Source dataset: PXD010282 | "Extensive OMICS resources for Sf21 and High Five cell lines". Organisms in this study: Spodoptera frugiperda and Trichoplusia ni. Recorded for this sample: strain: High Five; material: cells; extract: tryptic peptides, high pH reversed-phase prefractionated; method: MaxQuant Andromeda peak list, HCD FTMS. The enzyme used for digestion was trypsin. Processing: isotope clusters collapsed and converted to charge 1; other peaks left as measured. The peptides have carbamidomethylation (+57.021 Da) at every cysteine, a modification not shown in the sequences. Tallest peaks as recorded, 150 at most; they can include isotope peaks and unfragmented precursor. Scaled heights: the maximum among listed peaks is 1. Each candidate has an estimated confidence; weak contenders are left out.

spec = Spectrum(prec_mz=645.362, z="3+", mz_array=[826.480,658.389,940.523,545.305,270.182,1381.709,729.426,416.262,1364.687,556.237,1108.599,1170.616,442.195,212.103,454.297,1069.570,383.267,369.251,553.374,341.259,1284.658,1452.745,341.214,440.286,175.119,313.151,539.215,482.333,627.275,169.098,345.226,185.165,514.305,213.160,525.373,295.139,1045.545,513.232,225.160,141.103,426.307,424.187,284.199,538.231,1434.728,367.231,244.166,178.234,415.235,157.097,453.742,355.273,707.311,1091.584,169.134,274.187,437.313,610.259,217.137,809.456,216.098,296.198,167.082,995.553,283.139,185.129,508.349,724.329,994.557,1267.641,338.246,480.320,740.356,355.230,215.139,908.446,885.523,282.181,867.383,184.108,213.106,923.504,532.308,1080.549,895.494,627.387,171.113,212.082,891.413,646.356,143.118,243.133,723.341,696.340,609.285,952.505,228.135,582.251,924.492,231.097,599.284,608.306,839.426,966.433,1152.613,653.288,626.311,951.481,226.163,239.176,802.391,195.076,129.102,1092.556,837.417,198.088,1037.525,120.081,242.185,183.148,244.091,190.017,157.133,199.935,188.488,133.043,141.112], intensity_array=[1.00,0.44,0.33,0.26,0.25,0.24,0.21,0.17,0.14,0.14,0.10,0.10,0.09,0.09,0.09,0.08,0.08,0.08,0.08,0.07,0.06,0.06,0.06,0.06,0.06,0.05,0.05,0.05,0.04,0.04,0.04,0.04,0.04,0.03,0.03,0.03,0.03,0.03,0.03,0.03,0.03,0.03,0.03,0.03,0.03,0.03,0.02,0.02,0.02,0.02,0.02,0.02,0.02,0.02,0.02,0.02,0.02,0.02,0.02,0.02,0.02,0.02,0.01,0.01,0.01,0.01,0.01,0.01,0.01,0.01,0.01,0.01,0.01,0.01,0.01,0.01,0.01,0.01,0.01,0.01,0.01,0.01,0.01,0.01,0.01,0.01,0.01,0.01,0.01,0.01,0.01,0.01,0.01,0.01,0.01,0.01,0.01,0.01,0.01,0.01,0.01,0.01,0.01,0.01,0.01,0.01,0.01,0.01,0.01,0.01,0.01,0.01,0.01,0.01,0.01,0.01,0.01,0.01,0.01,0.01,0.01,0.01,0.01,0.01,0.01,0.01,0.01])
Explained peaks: 175.119 (y1 +R), 274.187 (y2 +V), 345.226 (y3 +A), 416.262 (y4 +A), 545.305 (y5 +E), 658.389 (y6 +L), 729.426 (y7 +A), 826.480 (y8 +P), 940.523 (y9 +N), 1069.570 (y10 +E), 1170.616 (y11 +T), 1284.658 (y12 +N), 1381.709 (y13 +P), 1452.745 (y14 +A), 157.097 (b2 +VG), 270.182 (b3 +L), 369.251 (b4 +V), 482.333 (b5 +L), 553.374 (b6 +A), 994.557 (b10), 1108.599 (b11 +N), 809.456 (y8-NH3), 923.504 (y9-NH3), 1152.613 (y11-H2O), 1267.641 (y12-NH3), 1364.687 (y13-NH3), 1434.728 (y14-H2O), 1091.584 (b11-NH3), 129.102 (a2), 242.185 (a3), 525.373 (a6), 141.103 (internal AP-CO), 143.118 (internal GL-CO), 157.133 (internal LA-CO), 169.098 (internal AP), 171.113 (internal GL), 184.108 (internal PN-CO), 185.129 (internal LA), 185.165 (internal LV-CO), 198.088 (internal NT-H2O), 212.103 (internal PN), 213.160 (internal LV), 215.139 (internal LE-CO), 216.098 (internal NT), 231.097 (internal TE), 243.133 (internal LE), 244.091 (internal EN), 282.181 (internal LAP), 283.139 (internal APN), 284.199 (internal VLA), 295.139 (internal PNT-H2O), 313.151 (internal PNT), 383.267 (internal GLVL), 442.195 (internal PNTE), 556.237 (internal PNTEN), 653.288 (internal PNTENP), 213.106 (internal PN M+1), 995.553 (b10 M+1)
Interpretation: VGLVLAPNTENPALEAAVR (secure)
Modifications: none
Chemical formula: C85H144N24O27
Explained intensity: 81%
Organism: Trichoplusia ni
Precursor neutral mass: 1933.064 Da
Stretches of unproven order: V1-G2